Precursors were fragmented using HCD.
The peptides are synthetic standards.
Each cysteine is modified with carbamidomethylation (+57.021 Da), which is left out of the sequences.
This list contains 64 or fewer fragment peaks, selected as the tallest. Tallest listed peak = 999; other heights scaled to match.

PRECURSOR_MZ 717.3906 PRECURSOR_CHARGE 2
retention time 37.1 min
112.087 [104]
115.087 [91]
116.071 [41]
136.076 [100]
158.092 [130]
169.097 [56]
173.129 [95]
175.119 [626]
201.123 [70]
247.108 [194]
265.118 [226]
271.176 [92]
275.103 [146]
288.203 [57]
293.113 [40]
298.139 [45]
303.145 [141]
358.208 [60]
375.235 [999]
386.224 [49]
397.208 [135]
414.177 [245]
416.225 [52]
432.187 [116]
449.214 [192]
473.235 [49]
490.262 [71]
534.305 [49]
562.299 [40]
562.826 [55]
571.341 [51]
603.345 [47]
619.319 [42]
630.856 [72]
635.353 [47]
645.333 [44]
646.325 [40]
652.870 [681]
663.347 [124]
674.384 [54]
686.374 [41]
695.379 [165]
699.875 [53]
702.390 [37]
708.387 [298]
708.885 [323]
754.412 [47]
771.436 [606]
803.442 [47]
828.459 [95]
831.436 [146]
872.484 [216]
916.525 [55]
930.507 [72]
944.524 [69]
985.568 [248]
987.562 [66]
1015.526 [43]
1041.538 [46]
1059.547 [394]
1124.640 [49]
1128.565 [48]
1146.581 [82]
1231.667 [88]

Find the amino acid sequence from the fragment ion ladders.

With m/z 717.3906 and charge 2+, the precursor has a neutral mass of 1432.767 Da.

The y ions, taken from the C-terminus, build up from water plus a proton (19.018):
y1 175.119: +156.101 = R
y2 288.203: +113.084 = L/I
y3 375.235: +87.032 = S
y4 490.262: +115.027 = D
y5 603.345: +113.083 = L/I
y6 674.384: +71.039 = A
y7 771.436: +97.052 = P
y8 872.484: +101.048 = T
y9 985.568: +113.084 = L/I
Last y ion to whole peptide (MH+): 448.21 = a gap, not read here

b ladder, read from the N-terminal end, beginning with a proton (1.007):
b2 293.113: +292.106 = a gap that could be E + Y
b3 449.214: +156.101 = R
b4 562.299: +113.085 = L/I
b5 663.347: +101.048 = T
b7 831.436: +168.089 = a gap that could be A + P
b8 944.524: +113.088 = L/I
b9 1059.547: +115.023 = D
b10 1146.581: +87.034 = S
Taking water and the last b ion from MH+ leaves 269.18 = a gap that could be L/I + R

Partial sequence: <gap 292.106>RLTPALDSLR. Read L as L or I.

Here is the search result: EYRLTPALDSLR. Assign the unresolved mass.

EY weighs 292.106, for the gap of 292.106.
Its calculated mass is 1432.767 Da, and the precursor gives 1432.767.

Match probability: 99%
Annotated peaks: {"112.087": "imm. R-NH3", "136.076": "imm. Y", "158.092": "y1-NH3", "169.097": "internal PA", "173.129": "internal SL-CO", "175.119": "y1", "201.123": "internal SL", "265.118": "a2", "271.176": "y2-NH3", "275.103": "b2-H2O", "288.203": "y2", "293.113": "b2", "358.208": "y3-NH3", "375.235": "y3", "386.224": "y7²⁺", "397.208": "internal PALD", "416.225": "b7²⁺", "432.187": "b3-NH3", "449.214": "b3", "473.235": "y4-NH3", "490.262": "y4", "534.305": "a4", "562.299": "b4", "562.826": "y10-NH3²⁺", "571.341": "y10²⁺", "603.345": "y5", "635.353": "a5", "645.333": "b5-H2O", "646.325": "b5-NH3", "652.870": "y11²⁺", "663.347": "b5", "674.384": "y6", "708.387": "parent-H2O²⁺", "708.885": "parent-NH3²⁺", "754.412": "y7-NH3", "771.436": "y7", "803.442": "a7", "831.436": "b7", "872.484": "y8", "916.525": "a8", "944.524": "b8", "985.568": "y9", "1041.538": "b9-H2O", "1059.547": "b9", "1124.640": "y10-NH3", "1128.565": "b10-H2O", "1146.581": "b10"}